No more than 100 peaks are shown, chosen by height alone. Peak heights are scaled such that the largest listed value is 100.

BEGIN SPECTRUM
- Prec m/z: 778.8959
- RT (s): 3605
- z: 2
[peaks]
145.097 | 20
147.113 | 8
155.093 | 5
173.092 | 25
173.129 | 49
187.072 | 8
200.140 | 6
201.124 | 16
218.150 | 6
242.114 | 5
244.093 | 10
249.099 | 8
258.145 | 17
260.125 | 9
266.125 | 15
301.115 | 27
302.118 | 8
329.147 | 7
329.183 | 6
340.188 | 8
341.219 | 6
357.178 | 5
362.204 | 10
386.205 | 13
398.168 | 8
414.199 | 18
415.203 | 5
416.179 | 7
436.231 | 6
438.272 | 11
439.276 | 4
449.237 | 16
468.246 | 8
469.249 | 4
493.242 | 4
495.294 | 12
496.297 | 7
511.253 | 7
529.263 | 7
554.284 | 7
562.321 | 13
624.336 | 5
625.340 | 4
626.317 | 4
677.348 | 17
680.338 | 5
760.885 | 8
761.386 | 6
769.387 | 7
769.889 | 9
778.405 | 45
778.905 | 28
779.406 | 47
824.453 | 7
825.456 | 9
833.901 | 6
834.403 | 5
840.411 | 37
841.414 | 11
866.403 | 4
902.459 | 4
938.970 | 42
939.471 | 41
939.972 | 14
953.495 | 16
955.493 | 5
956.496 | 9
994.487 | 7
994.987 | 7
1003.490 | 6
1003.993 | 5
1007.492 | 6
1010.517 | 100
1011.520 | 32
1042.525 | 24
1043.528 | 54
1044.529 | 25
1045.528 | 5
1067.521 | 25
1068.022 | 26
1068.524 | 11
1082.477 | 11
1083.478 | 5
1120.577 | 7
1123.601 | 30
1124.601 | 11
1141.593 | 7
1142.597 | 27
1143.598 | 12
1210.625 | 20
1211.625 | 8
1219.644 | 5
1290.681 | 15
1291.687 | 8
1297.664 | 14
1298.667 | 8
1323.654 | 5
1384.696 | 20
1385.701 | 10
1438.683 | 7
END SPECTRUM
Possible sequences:
  TASSSLGLYDLSSQK (0.99)
Matched intensity: 35% | Backbone bonds with an ion: 12 of 14
Annotated peaks: 1010.52 -> y9 | 840.41 -> y7 | 1011.52 -> y9 M+1 | 1123.60 -> y10 | 173.09 -> b2 | 1210.63 -> y11 | 1384.70 -> y13 | 145.10 -> a2 | 677.35 -> y6 | 258.15 -> y2-NH3 | 449.24 -> y4 | 953.50 -> y8 | 1297.66 -> y12 | 562.32 -> y5 | 841.41 -> y7 M+1 | 1124.60 -> y10 M+1 | 362.20 -> y3 | 1385.70 -> y13 M+1 | 260.13 -> b3 | 769.89 -> prec-H2O^2 | 147.11 -> y1 | 468.25 -> y8-H2O^2 | 1211.63 -> y11 M+1 | 1298.67 -> y12 M+1 | 416.18 -> b5-H2O | 329.15 -> b4-H2O | 529.26 -> b6-H2O | 242.11 -> b3-H2O
Likely also present: SLGAEPLEVDLKESGEGQGGYAK, charge 3, m/z 778.72; its peaks: 201.12 -> b2 | 218.15 -> y2 | 329.18 -> b4 | 680.34 -> y7 | 866.40 -> y9 | 1082.48 -> y11 | 1323.65 -> y13 | 1438.68 -> y14

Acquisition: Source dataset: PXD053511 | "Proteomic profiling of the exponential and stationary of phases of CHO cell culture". Sampled organism(s): Cricetulus griseus. Digestion enzyme: trypsin. Instrument: Orbitrap Eclipse; fragmentation: HCD.